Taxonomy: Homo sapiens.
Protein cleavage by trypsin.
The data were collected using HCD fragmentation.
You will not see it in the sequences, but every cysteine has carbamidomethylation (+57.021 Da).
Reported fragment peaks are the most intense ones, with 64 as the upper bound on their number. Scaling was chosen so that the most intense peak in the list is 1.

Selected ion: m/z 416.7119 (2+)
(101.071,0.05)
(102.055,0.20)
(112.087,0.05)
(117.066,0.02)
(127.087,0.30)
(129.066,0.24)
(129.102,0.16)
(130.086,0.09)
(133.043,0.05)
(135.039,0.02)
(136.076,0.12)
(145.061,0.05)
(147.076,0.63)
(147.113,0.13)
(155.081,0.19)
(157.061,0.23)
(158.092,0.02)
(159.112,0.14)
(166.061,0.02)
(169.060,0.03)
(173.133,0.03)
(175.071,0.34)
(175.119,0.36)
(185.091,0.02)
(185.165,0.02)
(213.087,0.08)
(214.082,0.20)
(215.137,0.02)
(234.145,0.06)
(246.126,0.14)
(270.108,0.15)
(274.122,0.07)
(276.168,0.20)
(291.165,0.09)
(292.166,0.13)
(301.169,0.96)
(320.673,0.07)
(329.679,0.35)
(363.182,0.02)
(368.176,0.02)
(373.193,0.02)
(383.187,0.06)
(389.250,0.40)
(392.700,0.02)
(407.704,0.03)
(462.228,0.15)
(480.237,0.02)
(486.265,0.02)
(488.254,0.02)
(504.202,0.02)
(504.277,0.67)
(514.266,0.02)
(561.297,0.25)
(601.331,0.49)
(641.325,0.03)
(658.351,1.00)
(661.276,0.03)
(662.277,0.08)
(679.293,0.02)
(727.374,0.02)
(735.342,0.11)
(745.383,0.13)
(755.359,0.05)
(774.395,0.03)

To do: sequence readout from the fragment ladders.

The precursor is at m/z 416.7119, its charge is 2+, and its neutral mass is 831.409 Da.

Take water plus a proton (19.018) as the start and read the y series from the C-terminus:
y1 175.119: +156.101 = R
y2 276.168: +101.049 = T
y3 389.250: +113.082 = L/I
y4 504.277: +115.027 = D
y5 601.331: +97.054 = P
y6 658.351: +57.020 = G
y7 745.383: +87.032 = S
Taking the last y ion from MH+ leaves 87.03 = S

Sequence matched: SSGPDLTR (theoretical mass 831.409 Da). These steps cannot tell L from I.

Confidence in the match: near certain
Ion assignments: 112.087 = immonium R-NH3, 117.066 = internal SG-CO, 127.087 = internal GP-CO, 145.061 = internal SG, 147.076 = a2+, 155.081 = internal GP, 157.061 = b2-H2O+, 158.092 = y1-NH3+, 175.071 = b2+, 175.119 = y1+, 185.091 = internal PD-CO, 213.087 = internal PD, 214.082 = b3-H2O+, 215.137 = internal LT, 270.108 = internal GPD, 276.168 = y2+, 292.166 = y5-H2O++, 301.169 = y5++, 320.673 = y6-H2O++, 329.679 = y6++, 373.193 = y7++, 389.250 = y3+, 407.704 = precursor-H2O++, 486.265 = y4-H2O+, 504.277 = y4+, 601.331 = y5+, 641.325 = y6-NH3+, 658.351 = y6+, 727.374 = y7-H2O+, 745.383 = y7+